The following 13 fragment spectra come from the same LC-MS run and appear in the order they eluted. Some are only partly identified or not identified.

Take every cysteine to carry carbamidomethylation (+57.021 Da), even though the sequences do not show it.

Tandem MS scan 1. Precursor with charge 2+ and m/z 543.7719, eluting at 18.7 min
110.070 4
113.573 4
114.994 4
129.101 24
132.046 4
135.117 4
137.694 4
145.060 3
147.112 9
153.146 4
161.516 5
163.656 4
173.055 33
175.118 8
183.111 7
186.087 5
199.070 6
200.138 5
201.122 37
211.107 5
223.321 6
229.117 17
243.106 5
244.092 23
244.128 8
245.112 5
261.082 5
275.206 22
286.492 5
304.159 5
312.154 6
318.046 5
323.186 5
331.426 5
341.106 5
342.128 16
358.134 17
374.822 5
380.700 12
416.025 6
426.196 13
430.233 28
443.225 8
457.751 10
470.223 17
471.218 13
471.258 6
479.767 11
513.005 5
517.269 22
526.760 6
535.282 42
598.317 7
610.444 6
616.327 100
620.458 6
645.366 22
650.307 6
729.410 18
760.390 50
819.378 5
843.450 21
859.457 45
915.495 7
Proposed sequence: N[+0.9840]GANLPEDKK
Reliability: secure
Other possibilities: none in contention
Precursor error: -5.6 ppm
Bond coverage: 6 of 9
From protein: Peptidase family M3 Oligopeptidase A (Fjoh_0429, A5FMU9)
Precursor neutral mass: 1085.529 Da
Annotated peaks: 147.112 y1, 275.206 y2, 616.327 y5, 729.410 y6, 843.450 y7, 457.751 y8^2+, 173.055 b2, 244.092 b3, 358.134 b4, 471.218 b5, 129.101 y1-H2O, 598.317 y5-H2O, 341.106 b4-NH3, 145.060 a2, 443.225 a5, 243.106 int GAN, 342.128 int PED, 470.223 int PEDK

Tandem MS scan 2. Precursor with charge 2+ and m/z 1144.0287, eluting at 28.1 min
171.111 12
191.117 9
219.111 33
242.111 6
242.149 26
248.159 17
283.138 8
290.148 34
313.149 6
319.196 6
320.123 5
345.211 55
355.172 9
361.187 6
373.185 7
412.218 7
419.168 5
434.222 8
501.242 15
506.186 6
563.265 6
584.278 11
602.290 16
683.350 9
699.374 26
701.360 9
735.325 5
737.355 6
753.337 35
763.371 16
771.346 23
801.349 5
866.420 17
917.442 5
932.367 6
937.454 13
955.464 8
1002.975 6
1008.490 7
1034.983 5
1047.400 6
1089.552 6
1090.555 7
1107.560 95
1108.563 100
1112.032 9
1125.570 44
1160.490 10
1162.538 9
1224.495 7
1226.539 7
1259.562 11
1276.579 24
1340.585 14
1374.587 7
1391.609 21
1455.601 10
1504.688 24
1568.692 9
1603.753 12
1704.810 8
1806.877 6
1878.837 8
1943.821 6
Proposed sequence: FAAAGTTVIDNSSAW[+31.9898]RM[+15.9949]DPTK
Reliability: favoured
Other possibilities: none in contention
Precursor neutral mass: 2286.043 Da
Annotated peaks: 248.159 y2, 345.211 y3, 763.371 y6, 1226.539 y10, 1340.585 y11, 1455.601 y12, 1568.692 y13, 1034.983 y19^2+, 219.111 b2, 290.148 b3, 361.187 b4, 699.374 y6-CH4SO, 917.442 y7-CH4SO, 1162.538 y10-CH4SO, 1276.579 y11-CH4SO, 1391.609 y12-CH4SO, 1504.688 y13-CH4SO, 1603.753 y14-CH4SO, 1704.810 y15-CH4SO, 1002.975 y19-CH4SO^2+, 501.242 b6-H2O, 602.290 b7-H2O, 701.360 b8-H2O, 191.117 a2, 1112.032 parent-CH4SO^2+, 419.168 int RM[+15.9949]D

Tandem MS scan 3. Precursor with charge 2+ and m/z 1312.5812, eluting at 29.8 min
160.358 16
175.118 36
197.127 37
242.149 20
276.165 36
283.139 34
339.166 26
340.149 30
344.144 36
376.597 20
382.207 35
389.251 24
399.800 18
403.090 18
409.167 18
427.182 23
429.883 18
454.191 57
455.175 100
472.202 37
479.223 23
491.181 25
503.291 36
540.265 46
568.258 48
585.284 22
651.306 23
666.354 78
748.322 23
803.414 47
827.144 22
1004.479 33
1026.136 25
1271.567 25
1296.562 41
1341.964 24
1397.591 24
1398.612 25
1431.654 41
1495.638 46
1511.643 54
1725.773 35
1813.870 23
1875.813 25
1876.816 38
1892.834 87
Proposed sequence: QLDDIM[+15.9949]PANVNTEM[+31.9898]SNHYNITR
Reliability: probable
Other possibilities: none in contention
Precursor error: -6.3 ppm
Bond coverage: 14 of 21
From protein: Alanine dehydrogenase (Fjoh_0022, A5FP13)
Precursor neutral mass: 2623.148 Da
Annotated peaks: 175.118 y1, 276.165 y2, 389.251 y3, 503.291 y4, 666.354 y5, 803.414 y6, 1004.479 y8, 1296.562 y10, 1397.591 y11, 1511.643 y12, 1892.834 y16, 242.149 b2, 472.202 b4, 585.284 b5, 1875.813 y16-NH3, 339.166 b3-H2O, 340.149 b3-NH3, 454.191 b4-H2O, 455.175 b4-NH3, 568.258 b5-NH3, 283.139 int PAN, 344.144 int LDD, 382.207 int PANV, 491.181 int DDIM[+15.9949], 1876.816 y16-NH3 iso1

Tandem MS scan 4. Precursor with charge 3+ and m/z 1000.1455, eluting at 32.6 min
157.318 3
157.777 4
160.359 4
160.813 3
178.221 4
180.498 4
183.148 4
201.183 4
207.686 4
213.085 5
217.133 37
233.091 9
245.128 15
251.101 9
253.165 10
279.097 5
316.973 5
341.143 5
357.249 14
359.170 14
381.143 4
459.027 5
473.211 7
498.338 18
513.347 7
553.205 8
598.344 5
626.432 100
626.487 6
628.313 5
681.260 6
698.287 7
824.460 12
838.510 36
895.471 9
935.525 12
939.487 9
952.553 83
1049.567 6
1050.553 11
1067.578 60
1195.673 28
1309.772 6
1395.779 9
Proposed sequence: YDPFNNNQM[+15.9949]YSVNSIKN[+0.9840]NPDLRPIK
Reliability: probable
Other possibilities: none in contention
Precursor error: -4.8 ppm
Bond coverage: 9 of 24
From protein: SusC-like TonB-dependent receptor (Fjoh_0403, A5FMY7)
Precursor neutral mass: 2997.415 Da
Annotated peaks: 357.249 y3, 513.347 y4, 626.432 y5, 838.510 y7, 952.553 y8, 1067.578 y9, 1195.673 y10, 598.344 y10^2+, 1395.779 y12, 279.097 b2, 935.525 y8-NH3, 1049.567 y9-H2O, 1050.553 y9-NH3, 251.101 a2, 213.085 int DP, 217.133 int PF-CO, 245.128 int PF, 359.170 int PFN, 473.211 int PFNN, 553.205 int NQM[+15.9949]Y

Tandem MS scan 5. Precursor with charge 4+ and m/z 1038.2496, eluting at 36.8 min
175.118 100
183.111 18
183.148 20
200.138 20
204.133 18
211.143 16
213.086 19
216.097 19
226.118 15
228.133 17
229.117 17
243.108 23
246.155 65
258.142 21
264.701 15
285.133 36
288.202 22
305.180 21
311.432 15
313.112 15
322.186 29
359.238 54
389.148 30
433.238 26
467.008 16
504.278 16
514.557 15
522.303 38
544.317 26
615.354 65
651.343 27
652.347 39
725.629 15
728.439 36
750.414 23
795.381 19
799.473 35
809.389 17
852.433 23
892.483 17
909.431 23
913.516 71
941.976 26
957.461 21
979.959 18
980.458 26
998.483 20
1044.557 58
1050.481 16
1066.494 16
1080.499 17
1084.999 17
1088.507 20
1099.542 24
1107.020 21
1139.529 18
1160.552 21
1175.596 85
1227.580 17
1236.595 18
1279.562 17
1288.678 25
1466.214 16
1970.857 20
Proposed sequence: QKDLNQSQASSDKVM[+15.9949]QTAQAEVSN[+0.9840]QQIMMNALAQQLR
Reliability: outside chance
Other possibilities: QKDLNQSQASSDKVM[+15.9949]QTAQAEVSNQQIMMNALAQQLR with an M+1 precursor (outside chance); QKDLNQSQASSDKVM[+15.9949]QTAQAEVSNQ[+0.9840]QIMMNALAQQLR (outside chance); QKDLN[+0.9840]QSQASSDKVM[+15.9949]QTAQAEVSNQQIMMNALAQQLR (outside chance)
Precursor neutral mass: 4148.969 Da
Annotated peaks under the best match: 175.118 y1, 288.202 y2, 544.317 y4, 615.354 y5, 728.439 y6, 799.473 y7, 913.516 y8, 1044.557 y9, 1175.596 y10, 1288.678 y11, 1088.507 b20^2+, 979.959 b18-H2O^2+, 980.458 b18-NH3^2+

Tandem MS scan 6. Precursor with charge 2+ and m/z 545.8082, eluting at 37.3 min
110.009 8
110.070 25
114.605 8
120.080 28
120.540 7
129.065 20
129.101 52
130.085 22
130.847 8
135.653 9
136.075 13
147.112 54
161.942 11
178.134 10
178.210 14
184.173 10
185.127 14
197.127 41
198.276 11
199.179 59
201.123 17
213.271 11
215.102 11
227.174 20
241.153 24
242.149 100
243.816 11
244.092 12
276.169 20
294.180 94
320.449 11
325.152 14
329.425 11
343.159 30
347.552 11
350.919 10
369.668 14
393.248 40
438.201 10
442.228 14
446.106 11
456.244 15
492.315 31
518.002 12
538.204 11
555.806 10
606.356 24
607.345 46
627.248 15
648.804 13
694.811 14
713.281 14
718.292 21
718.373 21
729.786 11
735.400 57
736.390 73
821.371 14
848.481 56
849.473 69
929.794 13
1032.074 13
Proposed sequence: GALLEN[+0.9840]VVFK
Reliability: probable
Other possibilities: none in contention
Precursor error: -4.7 ppm
Bond coverage: 8 of 9
From protein: Phosphoenolpyruvate carboxykinase (ATP) (pckA, A5FK68)
Precursor neutral mass: 1089.602 Da
Annotated peaks: 147.112 y1, 294.180 y2, 393.248 y3, 492.315 y4, 607.345 y5, 736.390 y6, 849.473 y7, 129.065 b2, 242.149 b3, 129.101 y1-H2O, 130.085 y1-NH3, 276.169 y2-H2O, 718.373 y6-H2O, 185.127 int AL, 199.179 int LL-CO, 215.102 int N[+0.9840]V, 227.174 int LL, 120.080 imm F

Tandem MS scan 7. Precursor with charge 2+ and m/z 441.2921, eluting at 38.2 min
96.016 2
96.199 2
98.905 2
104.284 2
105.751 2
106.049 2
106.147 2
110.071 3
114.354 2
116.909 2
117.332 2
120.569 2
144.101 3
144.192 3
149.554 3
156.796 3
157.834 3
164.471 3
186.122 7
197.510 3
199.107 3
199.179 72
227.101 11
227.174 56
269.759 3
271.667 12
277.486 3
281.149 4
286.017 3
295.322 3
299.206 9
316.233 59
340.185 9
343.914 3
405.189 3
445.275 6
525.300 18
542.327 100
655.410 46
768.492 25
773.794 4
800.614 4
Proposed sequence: IILPELR[+28.0313]
Reliability: uncertain
Other possibilities: ILIPEIR[+28.0313] (uncertain)
Precursor neutral mass: 880.570 Da
Annotated peaks under the best match: 316.233 y2, 445.275 y3, 542.327 y4, 271.667 y4^2+, 655.410 y5, 768.492 y6, 227.174 b2, 186.122 y1-NH3, 299.206 y2-NH3, 525.300 y4-NH3, 199.179 a2, 199.107 int PE-CO, 227.101 int PE, 340.185 int LPE

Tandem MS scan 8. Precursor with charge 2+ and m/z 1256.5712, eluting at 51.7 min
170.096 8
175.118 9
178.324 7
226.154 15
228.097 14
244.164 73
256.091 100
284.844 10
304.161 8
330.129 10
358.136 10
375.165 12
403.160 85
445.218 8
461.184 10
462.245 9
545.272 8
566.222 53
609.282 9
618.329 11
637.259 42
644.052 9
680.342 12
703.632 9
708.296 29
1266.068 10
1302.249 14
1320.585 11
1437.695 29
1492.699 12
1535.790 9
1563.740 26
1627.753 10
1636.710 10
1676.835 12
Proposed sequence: [+26.0157]-DNFYAALNSAVFSDGSFCYIPK
Reliability: uncertain
Other possibilities: none in contention
Precursor neutral mass: 2511.128 Da
Annotated peaks: 244.164 y2, 680.342 y5, 1320.585 y11, 256.091 b2, 403.160 b3, 566.222 b4, 637.259 b5, 708.296 b6, 226.154 y2-H2O, 228.097 a2, 375.165 a3

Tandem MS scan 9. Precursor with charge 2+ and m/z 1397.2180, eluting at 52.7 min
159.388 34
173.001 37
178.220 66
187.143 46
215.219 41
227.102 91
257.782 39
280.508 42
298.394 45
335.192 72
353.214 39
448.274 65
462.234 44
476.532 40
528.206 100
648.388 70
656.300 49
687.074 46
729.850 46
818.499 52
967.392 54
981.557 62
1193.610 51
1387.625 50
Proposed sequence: TIPEWDKM[+15.9949]YIYILEYGLTVITSK with an M+1 precursor
Reliability: uncertain
Other possibilities: none in contention
Precursor neutral mass: 2792.421 Da (M+1 peak)
Annotated peaks: 335.192 y3, 448.274 y4, 648.388 y6, 818.499 y8, 981.557 y9, 187.143 a2, 528.206 int PEWD, 656.300 int PEWDK

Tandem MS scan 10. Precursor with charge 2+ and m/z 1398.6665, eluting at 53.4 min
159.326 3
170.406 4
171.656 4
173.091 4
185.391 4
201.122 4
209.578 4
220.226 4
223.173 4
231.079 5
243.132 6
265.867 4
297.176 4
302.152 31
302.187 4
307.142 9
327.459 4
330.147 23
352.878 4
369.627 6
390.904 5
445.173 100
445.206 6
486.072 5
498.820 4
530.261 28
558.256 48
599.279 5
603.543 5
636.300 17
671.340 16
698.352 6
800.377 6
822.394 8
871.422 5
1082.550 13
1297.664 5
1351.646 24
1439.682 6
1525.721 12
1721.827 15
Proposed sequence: [+42.0106]-MGVDIIEAGFPVSSPGDFLSVSEICK
Reliability: probable
Other possibilities: none in contention
Precursor error: -7.6 ppm
Bond coverage: 14 of 25
From protein: 2-isopropylmalate synthase (Fjoh_2865, A5FFY8)
Precursor neutral mass: 2795.318 Da
Annotated peaks: 307.142 y2, 636.300 y5, 822.394 y7, 1082.550 y9, 1351.646 y12, 1525.721 y14, 1721.827 y16, 231.079 b2, 330.147 b3, 445.173 b4, 558.256 b5, 671.340 b6, 800.377 b7, 871.422 b8, 302.152 a3, 530.261 a5, 201.122 int LS, 243.132 int IE

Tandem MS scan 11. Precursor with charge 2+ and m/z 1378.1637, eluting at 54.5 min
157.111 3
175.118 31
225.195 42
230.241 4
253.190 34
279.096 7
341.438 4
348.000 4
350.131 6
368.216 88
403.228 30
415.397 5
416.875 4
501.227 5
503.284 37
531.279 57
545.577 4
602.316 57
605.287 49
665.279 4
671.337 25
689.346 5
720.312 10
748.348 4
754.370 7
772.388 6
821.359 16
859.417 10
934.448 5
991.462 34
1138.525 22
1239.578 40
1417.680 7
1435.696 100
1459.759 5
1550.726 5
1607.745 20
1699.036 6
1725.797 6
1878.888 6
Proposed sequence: [+26.0157]-IIDYASTSGTLGDPVTFGLTDSDLDR
Reliability: probable
Other possibilities: none in contention
Precursor error: -3.9 ppm
Bond coverage: 19 of 25
From protein: Phenylacetate--CoA ligase (Fjoh_1075, A5FL16)
Precursor neutral mass: 2754.313 Da
Annotated peaks: 175.118 y1, 403.228 y3, 605.287 y5, 720.312 y6, 821.359 y7, 991.462 y9, 1138.525 y10, 1239.578 y11, 1435.696 y13, 1550.726 y14, 1607.745 y15, 1878.888 y18, 253.190 b2, 368.216 b3, 531.279 b4, 602.316 b5, 689.346 b6, 934.448 b9, 1417.680 b14, 501.227 y4-NH3, 671.337 b6-H2O, 772.388 b7-H2O, 859.417 b8-H2O, 225.195 a2, 503.284 a4, 279.096 int DY, 350.131 int DYA

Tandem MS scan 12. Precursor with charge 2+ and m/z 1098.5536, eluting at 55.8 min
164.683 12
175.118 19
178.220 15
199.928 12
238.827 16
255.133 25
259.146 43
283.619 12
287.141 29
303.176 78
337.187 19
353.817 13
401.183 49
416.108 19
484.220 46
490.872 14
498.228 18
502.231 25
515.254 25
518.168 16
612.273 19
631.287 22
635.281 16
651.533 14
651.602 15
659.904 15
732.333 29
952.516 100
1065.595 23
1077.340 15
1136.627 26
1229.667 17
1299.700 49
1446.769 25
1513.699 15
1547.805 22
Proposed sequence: [+42.0106]-MLNTFTFYAIPILNPDGAR
Reliability: probable
Other possibilities: none in contention
Precursor error: -7.2 ppm
Bond coverage: 12 of 18
From protein: Peptidase family M14-like protein (Fjoh_2804, A5FG45)
Precursor neutral mass: 2195.093 Da
Annotated peaks: 175.118 y1, 303.176 y3, 515.254 y5, 952.516 y9, 1065.595 y10, 1136.627 y11, 1299.700 y12, 1446.769 y13, 1547.805 y14, 287.141 b2, 401.183 b3, 502.231 b4, 498.228 y5-NH3, 612.273 y6-NH3, 484.220 b4-H2O, 631.287 b5-H2O, 732.333 b6-H2O, 259.146 a2

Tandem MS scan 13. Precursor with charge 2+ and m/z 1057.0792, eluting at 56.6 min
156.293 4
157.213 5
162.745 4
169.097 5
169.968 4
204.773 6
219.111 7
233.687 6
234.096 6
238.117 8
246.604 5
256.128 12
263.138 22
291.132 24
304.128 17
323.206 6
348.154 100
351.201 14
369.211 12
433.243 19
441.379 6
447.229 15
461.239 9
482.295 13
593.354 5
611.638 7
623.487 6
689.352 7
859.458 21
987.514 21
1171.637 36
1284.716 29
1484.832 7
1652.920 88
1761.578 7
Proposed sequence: [+26.0157]-TYGIPASIILAQGILESGAGR
Reliability: probable
Other possibilities: none in contention
Precursor error: -6.6 ppm
Bond coverage: 10 of 20
From protein: Peptidoglycan hydrolase (Fjoh_1913, A5FIM2)
Precursor neutral mass: 2112.144 Da
Annotated peaks: 447.229 y5, 689.352 y7, 859.458 y9, 987.514 y10, 1171.637 y12, 1284.716 y13, 1484.832 y15, 1652.920 y17, 291.132 b2, 348.154 b3, 461.239 b4, 263.138 a2, 433.243 a4, 169.097 int PA, 238.117 int PAS-H2O, 256.128 int PAS, 369.211 int IPAS, 482.295 int PASII

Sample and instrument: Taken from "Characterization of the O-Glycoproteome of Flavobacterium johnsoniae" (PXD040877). Derived from Flavobacterium johnsoniae UW101. The sample: strain: UW101; material: soluble fraction; extract: SDS-PAGE gel bands, trypsin digest. Digested with trypsin. The instrument was Orbitrap Fusion Lumos.